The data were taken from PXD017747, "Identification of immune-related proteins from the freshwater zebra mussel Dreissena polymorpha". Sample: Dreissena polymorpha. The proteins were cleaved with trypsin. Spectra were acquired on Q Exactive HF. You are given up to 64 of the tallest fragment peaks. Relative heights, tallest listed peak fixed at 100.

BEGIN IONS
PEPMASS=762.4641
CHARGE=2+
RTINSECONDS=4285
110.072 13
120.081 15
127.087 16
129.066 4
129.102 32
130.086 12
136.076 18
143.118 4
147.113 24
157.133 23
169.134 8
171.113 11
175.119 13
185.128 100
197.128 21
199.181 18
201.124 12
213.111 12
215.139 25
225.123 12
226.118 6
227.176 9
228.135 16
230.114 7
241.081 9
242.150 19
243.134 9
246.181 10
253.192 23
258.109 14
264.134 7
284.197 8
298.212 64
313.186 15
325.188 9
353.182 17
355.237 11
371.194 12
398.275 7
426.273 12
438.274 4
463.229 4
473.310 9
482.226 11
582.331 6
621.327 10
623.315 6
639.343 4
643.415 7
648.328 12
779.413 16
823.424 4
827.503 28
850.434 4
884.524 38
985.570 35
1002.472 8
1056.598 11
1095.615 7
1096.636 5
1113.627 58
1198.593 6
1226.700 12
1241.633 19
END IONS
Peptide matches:
1. IALLGATGPSGLQVVK (prob. 99%)
Modified residues: none
Chemical formula: C69H122N18O20
Theoretical neutral mass: 1522.9083 Da
Cleavages seen: 11 of 15
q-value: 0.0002
Measured neutral mass: 1522.914 Da
Residues whose order the peaks leave open: I1-A2, P9-S10, G11-L12, Q13-V14
Interpreted peaks: 129.07 int(GA) | 129.10 y1-H2O | 130.09 y1-NH3 | 143.12 int(LG-CO) | 147.11 y1 | 157.13 a2 | 171.11 int(LG) | 185.13 b2 | 199.18 int(LL-CO) | 227.18 int(LL) | 228.14 int(QV) | 230.11 int(GAT) | 242.15 int(LQ) | 246.18 y2 | 284.20 int(LLG) | 298.21 b3 | 355.24 int(ALLG) | 473.31 y4 | 643.42 y6 | 827.50 y8 | 884.52 y9 | 985.57 y10 | 1056.60 y11 | 1095.62 y12-H2O | 1113.63 y12 | 1226.70 y13